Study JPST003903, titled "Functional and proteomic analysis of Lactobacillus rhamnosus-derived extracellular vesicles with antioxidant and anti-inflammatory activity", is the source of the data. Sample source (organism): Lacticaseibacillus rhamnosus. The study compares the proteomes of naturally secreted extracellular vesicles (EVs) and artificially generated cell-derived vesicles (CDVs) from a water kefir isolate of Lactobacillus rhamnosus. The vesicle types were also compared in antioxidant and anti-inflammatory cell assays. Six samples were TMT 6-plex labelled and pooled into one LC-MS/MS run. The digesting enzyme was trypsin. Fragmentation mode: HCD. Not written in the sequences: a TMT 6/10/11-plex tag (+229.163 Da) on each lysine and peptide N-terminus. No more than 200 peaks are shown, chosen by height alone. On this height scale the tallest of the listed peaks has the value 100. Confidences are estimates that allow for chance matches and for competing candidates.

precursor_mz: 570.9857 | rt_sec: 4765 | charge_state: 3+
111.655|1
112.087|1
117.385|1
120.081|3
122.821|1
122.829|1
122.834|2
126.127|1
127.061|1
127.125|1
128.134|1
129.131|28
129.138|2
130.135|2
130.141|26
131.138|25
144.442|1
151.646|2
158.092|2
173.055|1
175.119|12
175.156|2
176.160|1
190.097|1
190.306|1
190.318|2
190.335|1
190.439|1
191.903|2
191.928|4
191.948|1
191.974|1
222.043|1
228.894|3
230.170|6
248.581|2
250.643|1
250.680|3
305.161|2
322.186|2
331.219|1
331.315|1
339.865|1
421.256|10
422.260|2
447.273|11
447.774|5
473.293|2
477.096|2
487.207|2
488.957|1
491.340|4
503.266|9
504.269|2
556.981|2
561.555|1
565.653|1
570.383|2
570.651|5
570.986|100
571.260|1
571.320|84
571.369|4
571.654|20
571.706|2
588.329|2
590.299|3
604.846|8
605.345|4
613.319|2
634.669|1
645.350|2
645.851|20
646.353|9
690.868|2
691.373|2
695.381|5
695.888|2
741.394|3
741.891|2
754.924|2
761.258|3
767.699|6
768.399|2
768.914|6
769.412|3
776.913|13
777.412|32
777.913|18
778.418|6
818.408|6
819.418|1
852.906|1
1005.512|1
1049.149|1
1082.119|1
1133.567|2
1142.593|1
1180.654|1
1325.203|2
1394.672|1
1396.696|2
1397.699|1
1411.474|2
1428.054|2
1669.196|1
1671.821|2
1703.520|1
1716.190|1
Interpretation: TGDSLDKDVFR
Match confidence: very strong, 99%
PTMs: only the fixed ones
Calculated monoisotopic mass: 1709.9354 Da
Bond coverage: 7 of 10
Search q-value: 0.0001
From protein: Phosphoribosylaminoimidazole-succinocarboxamide synthase (purC, A0A0D6UCX2)
Protein's organism: Lacticaseibacillus rhamnosus
Order not fixed by the main ion series: G2-D3, L5-D6, K7-D8
Peak assignments:
175.119 → y1
322.186 → y2
421.256 → y3
447.273 → y5^2
604.846 → y8^2
690.868 → y10^2
331.219 → b1
503.266 → b3
590.299 → b4
818.408 → b6
645.851 → b8^2
695.381 → b9^2
768.914 → b10^2
158.092 → y1-NH3
305.161 → y2-NH3
570.986 → parent^3
173.055 → int GD
473.293 → int DK
112.087 → imm(R-NH3)
120.081 → imm(F)
230.170 → whole tag
126.127 → reporter ion
127.125 → reporter ion
128.134 → reporter ion
129.131 → reporter ion
129.138 → reporter ion
130.135 → reporter ion
130.141 → reporter ion
131.138 → reporter ion
422.260 → y3 13C
447.774 → y5^2 13C
504.269 → b3 13C
571.320 → parent^3 13C
571.654 → parent^3 13C2
605.345 → y8^2 13C
646.353 → b8^2 13C
691.373 → y10^2 13C
695.888 → b9^2 13C
769.412 → b10^2 13C
819.418 → b6 13C